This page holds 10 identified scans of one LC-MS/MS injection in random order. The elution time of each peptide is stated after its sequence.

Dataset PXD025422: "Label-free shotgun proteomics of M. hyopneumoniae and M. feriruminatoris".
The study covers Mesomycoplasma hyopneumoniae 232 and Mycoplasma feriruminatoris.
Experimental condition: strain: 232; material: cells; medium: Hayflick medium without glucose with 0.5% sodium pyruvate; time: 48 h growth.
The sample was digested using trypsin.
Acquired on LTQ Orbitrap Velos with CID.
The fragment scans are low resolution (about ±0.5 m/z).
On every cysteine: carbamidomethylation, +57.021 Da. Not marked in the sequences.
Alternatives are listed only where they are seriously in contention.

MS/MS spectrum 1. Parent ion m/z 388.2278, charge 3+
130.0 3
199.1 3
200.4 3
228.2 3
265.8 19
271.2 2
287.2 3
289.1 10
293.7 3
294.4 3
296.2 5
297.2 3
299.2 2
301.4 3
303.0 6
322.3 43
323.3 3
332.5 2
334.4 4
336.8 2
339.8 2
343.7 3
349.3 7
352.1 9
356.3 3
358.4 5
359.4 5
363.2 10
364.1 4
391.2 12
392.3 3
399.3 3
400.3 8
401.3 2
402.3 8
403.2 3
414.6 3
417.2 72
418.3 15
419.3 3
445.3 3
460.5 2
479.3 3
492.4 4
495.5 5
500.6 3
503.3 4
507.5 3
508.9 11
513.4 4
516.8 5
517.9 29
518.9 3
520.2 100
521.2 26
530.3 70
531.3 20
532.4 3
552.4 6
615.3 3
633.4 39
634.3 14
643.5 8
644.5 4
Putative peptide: RAYEIINRK (confidence 99%)
Peak labels:
y3: 417.2
y4: 530.3
y4++: 265.8
y5: 643.5
y5++: 322.3
b2: 228.2
b3: 391.2
b4: 520.2
b5: 633.4
b8++: 508.9
y3-H2O: 399.3
y3-NH3: 400.3
a3: 363.2
b3 isotope: 392.3
y3-NH3 isotope: 401.3
y3 isotope: 418.3
b4 isotope: 521.2
y4 isotope: 531.3
b5 isotope: 634.3
y5 isotope: 644.5
RT: 27.5 min

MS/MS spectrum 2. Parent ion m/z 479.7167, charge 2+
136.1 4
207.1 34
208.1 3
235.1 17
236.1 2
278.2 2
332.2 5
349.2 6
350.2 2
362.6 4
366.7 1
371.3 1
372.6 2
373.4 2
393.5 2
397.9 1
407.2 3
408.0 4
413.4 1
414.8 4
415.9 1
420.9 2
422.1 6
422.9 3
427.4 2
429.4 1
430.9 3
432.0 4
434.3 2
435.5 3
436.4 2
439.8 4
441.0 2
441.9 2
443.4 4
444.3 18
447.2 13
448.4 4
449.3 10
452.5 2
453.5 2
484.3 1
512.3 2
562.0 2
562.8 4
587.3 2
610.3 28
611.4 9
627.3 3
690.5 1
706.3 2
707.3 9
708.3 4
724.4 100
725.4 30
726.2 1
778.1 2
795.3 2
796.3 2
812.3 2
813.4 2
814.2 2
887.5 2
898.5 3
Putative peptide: AYNYDGQK (confidence 99%)
Peak labels:
y4: 447.2
y5: 610.3
y6: 724.4
y7++: 444.3
b2: 235.1
b3: 349.2
b5: 627.3
y6-H2O: 706.3
y6-NH3: 707.3
a2: 207.1
immonium Y: 136.1
b3 isotope: 350.2
y4 isotope: 448.4
y5 isotope: 611.4
y6-NH3 isotope: 708.3
y6 isotope: 725.4
RT: 26.3 min

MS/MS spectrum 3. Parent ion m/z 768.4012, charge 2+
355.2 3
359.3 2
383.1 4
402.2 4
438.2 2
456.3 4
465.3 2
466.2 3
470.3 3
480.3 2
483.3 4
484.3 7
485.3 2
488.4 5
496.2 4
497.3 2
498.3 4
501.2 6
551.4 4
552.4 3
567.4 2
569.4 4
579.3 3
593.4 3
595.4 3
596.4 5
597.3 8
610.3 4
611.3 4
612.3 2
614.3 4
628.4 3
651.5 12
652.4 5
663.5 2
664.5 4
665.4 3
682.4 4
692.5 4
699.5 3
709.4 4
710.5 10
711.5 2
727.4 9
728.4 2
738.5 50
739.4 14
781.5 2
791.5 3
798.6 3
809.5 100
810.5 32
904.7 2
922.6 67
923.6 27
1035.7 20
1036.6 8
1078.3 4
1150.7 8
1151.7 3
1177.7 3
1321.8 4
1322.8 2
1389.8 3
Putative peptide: VDGNDLLASYEVIK (confidence 99%)
Peak labels:
y3: 359.3
y4: 488.4
y5: 651.5
y6: 738.5
y7: 809.5
y8: 922.6
y9: 1035.7
y10: 1150.7
y12: 1321.8
b5: 501.2
b6: 614.3
b7: 727.4
b8: 798.6
b11: 1177.7
b13: 1389.8
y4-H2O: 470.3
y7-H2O: 791.5
y8-H2O: 904.7
b5-H2O: 483.3
b5-NH3: 484.3
b6-H2O: 596.4
b6-NH3: 597.3
b7-H2O: 709.4
b8-NH3: 781.5
b5-NH3 isotope: 485.3
y5 isotope: 652.4
b7 isotope: 728.4
y6 isotope: 739.4
y7 isotope: 810.5
y8 isotope: 923.6
y9 isotope: 1036.6
y10 isotope: 1151.7
y12 isotope: 1322.8
RT: 83.5 min

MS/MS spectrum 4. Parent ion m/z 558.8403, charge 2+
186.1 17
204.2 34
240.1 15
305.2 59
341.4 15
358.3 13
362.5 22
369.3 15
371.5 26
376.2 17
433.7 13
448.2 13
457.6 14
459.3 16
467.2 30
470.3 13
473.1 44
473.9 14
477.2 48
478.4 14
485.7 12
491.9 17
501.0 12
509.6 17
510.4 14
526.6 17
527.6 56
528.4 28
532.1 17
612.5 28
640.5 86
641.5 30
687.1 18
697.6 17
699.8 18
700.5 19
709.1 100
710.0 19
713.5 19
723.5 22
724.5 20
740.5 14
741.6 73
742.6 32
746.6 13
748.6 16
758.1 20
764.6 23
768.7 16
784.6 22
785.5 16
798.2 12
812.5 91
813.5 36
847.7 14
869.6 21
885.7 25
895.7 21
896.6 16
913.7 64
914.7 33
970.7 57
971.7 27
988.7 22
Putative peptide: RLVTGITATGK (confidence 99%)
Peak labels:
y2: 204.2
y3: 305.2
y4: 376.2
y5: 477.2
y8: 748.6
y9: 847.7
b3: 369.3
b4: 470.3
b6: 640.5
b7: 741.6
b8: 812.5
b9: 913.7
b10: 970.7
y4-H2O: 358.3
y5-H2O: 459.3
b7-H2O: 723.5
b9-H2O: 895.7
a3: 341.4
a6: 612.5
a7: 713.5
a8: 784.6
y5 isotope: 478.4
b6 isotope: 641.5
b7 isotope: 742.6
b8 isotope: 813.5
b9 isotope: 914.7
b10 isotope: 971.7
RT: 34.2 min

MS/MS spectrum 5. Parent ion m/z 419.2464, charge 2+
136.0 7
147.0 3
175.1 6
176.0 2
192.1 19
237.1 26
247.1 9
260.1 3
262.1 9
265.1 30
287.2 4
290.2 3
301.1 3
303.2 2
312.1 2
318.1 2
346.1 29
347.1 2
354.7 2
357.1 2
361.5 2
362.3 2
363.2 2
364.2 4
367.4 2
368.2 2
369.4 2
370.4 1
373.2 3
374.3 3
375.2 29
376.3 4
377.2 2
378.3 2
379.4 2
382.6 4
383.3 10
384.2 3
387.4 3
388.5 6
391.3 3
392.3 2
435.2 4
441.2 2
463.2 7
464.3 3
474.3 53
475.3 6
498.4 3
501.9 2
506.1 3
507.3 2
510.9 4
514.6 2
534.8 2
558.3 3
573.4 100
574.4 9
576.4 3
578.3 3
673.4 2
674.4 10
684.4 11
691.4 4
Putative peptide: YTVVLSR (confidence 99%)
Peak labels:
y1: 175.1
y2: 262.1
y3: 375.2
y4: 474.3
y5: 573.4
y5++: 287.2
y6: 674.4
b2: 265.1
b3: 364.2
b4: 463.2
b5: 576.4
b2-H2O: 247.1
b3-H2O: 346.1
b5-H2O: 558.3
a2: 237.1
a4: 435.2
y3 isotope: 376.3
b4 isotope: 464.3
y4 isotope: 475.3
y5 isotope: 574.4
RT: 45.6 min

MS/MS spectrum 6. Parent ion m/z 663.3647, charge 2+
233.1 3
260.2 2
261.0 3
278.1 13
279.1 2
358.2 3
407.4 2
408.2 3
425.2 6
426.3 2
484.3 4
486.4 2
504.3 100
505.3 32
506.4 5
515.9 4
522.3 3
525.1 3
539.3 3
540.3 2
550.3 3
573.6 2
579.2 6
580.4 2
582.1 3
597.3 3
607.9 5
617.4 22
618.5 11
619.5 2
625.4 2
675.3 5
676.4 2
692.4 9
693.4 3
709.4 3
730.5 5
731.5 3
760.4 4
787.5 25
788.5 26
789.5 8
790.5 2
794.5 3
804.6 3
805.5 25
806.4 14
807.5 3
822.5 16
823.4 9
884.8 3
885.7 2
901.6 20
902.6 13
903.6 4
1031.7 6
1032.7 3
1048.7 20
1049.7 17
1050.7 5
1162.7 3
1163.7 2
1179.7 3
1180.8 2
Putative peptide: YNFNGLIPFLK (confidence 99%)
Peak labels:
y2: 260.2
y3: 407.4
y4: 504.3
y5: 617.4
y6: 730.5
y7: 787.5
y8: 901.6
y9: 1048.7
b2: 278.1
b3: 425.2
b4: 539.3
b6: 709.4
b7: 822.5
b10: 1179.7
y4-H2O: 486.4
y9-NH3: 1031.7
b2-NH3: 261.0
b3-NH3: 408.2
b4-NH3: 522.3
b5-NH3: 579.2
b6-NH3: 692.4
b7-NH3: 805.5
a7: 794.5
b3 isotope: 426.3
y4 isotope: 505.3
b5-NH3 isotope: 580.4
y5 isotope: 618.5
b6-NH3 isotope: 693.4
y6 isotope: 731.5
b7-NH3 isotope: 806.4
b7 isotope: 823.4
y8 isotope: 902.6
y9-NH3 isotope: 1032.7
b10 isotope: 1180.8
RT: 105.4 min

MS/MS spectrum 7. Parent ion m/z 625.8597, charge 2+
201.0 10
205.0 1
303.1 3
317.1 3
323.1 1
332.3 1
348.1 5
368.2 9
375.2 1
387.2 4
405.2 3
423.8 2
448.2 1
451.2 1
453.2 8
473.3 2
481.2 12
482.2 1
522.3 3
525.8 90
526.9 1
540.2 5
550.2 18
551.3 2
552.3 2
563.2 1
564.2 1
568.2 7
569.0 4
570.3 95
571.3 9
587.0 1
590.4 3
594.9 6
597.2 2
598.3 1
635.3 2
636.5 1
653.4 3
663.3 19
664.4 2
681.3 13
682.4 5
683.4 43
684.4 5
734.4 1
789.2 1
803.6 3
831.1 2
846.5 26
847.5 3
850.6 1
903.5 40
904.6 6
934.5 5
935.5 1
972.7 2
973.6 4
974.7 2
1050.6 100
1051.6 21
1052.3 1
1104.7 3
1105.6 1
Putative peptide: TVFGYIPGVGIK (confidence 99%)
Peak labels:
y3: 317.1
y5: 473.3
y6: 570.3
y7: 683.4
y8: 846.5
y8++: 423.8
y9: 903.5
y10: 1050.6
y10++: 525.8
b2: 201.0
b3: 348.1
b4: 405.2
b5: 568.2
b6: 681.3
b9: 934.5
b11: 1104.7
y6-H2O: 552.3
b4-H2O: 387.2
b5-H2O: 550.2
b6-H2O: 663.3
b10-H2O: 973.6
a5: 540.2
a6: 653.4
b5-H2O isotope: 551.3
y6 isotope: 571.3
b6-H2O isotope: 664.4
b6 isotope: 682.4
y7 isotope: 684.4
y8 isotope: 847.5
y9 isotope: 904.6
b9 isotope: 935.5
b10-H2O isotope: 974.7
y10 isotope: 1051.6
b11 isotope: 1105.6
RT: 84.9 min

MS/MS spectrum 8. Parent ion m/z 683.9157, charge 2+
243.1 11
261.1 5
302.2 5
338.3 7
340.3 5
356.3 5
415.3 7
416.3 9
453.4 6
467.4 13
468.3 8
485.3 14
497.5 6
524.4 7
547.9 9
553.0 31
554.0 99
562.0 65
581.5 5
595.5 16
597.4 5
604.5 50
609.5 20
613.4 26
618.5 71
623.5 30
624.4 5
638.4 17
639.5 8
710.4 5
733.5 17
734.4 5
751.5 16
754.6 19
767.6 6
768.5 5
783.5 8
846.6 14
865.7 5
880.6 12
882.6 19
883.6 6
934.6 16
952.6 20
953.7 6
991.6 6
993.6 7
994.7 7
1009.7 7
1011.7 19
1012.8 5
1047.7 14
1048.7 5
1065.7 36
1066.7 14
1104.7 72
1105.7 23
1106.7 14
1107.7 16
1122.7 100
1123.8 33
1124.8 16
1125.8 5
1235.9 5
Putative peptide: ELLEKPEILGIL (confidence 99%)
Peak labels:
y3: 302.2
y4: 415.3
y7: 754.6
y8: 882.6
y9: 1011.7
y10: 1124.8
b2: 243.1
b3: 356.3
b4: 485.3
b5: 613.4
b6: 710.4
b8: 952.6
b9: 1065.7
b10: 1122.7
b10++: 562.0
b11: 1235.9
b11++: 618.5
y8-NH3: 865.7
y9-H2O: 993.6
y9-NH3: 994.7
y10-NH3: 1107.7
b3-H2O: 338.3
b4-H2O: 467.4
b5-H2O: 595.5
b8-H2O: 934.6
b9-H2O: 1047.7
b10-H2O: 1104.7
y8 isotope: 883.6
b8 isotope: 953.7
y9 isotope: 1012.8
b9 isotope: 1066.7
b10 isotope: 1123.8
y10 isotope: 1125.8
RT: 100.5 min

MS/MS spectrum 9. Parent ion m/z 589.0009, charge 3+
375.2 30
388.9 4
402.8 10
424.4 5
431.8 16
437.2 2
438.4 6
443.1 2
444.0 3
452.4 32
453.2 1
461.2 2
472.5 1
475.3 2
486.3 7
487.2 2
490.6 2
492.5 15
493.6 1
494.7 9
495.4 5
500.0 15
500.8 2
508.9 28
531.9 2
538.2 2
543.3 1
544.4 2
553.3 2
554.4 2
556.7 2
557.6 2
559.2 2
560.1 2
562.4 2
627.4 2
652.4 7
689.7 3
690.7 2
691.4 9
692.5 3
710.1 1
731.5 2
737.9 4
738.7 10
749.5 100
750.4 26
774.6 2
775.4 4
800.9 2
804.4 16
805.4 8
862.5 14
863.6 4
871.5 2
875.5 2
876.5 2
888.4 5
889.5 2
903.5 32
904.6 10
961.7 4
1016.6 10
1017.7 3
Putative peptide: KNFATEIVLPSAFSIK (confidence 99%)
Peak labels:
y6: 652.4
y7: 749.5
y7++: 375.2
y8: 862.5
y8++: 431.8
y9: 961.7
b6: 691.4
b7: 804.4
b7++: 402.8
b8: 903.5
b8++: 452.4
b9: 1016.6
b9++: 508.9
b10++: 557.6
b9-H2O++: 500.0
b6 isotope: 692.5
y7 isotope: 750.4
b7 isotope: 805.4
y8 isotope: 863.6
b8 isotope: 904.6
b9 isotope: 1017.7
RT: 88.4 min

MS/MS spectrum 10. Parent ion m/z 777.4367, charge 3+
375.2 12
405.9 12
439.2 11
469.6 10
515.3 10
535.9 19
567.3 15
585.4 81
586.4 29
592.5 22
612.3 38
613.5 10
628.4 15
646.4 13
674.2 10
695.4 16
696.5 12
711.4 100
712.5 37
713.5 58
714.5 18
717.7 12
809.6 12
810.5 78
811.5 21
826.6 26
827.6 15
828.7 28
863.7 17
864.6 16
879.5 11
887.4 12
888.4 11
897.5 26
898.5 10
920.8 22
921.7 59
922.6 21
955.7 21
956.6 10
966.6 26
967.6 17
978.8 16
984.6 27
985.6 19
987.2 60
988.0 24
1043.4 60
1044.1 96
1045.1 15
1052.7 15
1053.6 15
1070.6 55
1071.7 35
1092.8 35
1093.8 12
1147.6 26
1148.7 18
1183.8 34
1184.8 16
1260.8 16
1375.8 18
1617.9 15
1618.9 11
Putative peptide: NRDILVVSSYLDELKPIIDK (confidence 99%)
Peak labels:
y3: 375.2
y5: 585.4
y6: 713.5
y7: 826.6
y8: 955.7
y9: 1070.6
y9++: 535.9
y10: 1183.8
y10++: 592.5
y11++: 674.2
y12++: 717.7
b5: 612.3
b6: 711.4
b7++: 405.9
b8: 897.5
b9: 984.6
b10: 1147.6
b11: 1260.8
b12: 1375.8
b14: 1617.9
b17++: 978.8
b19++: 1092.8
y6-H2O: 695.4
y9-NH3: 1053.6
b8-H2O: 879.5
b9-H2O: 966.6
b14++ or y7-NH3: 809.6
b7 or y14++: 810.5
y5 isotope: 586.4
b5 isotope: 613.5
b6 isotope: 712.5
y6 isotope: 714.5
y7 isotope: 827.6
b8 isotope: 898.5
b9-H2O isotope: 967.6
b9 isotope: 985.6
y9 isotope: 1071.7
b10 isotope: 1148.7
y10 isotope: 1184.8
b14 isotope: 1618.9
RT: 100.3 min